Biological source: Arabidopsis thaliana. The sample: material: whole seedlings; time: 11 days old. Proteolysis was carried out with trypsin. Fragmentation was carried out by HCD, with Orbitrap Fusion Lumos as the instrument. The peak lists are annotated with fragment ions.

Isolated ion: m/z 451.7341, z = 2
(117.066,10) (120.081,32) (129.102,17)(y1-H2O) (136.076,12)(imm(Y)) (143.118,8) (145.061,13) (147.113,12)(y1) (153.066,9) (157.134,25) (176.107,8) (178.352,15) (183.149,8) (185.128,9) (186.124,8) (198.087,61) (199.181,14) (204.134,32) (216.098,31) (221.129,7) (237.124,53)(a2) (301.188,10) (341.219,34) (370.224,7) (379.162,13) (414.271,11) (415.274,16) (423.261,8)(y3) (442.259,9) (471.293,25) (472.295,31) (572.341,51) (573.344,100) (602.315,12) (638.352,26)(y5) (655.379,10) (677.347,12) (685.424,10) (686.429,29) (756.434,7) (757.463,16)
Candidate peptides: {"TYSQYLK": 0.90}
Chemical formula: C42H63N9O13
Calculated mass: 901.4545 Da
Error: -1.0 ppm
Cleavages seen: 3 of 6
Observed mass: 901.454 Da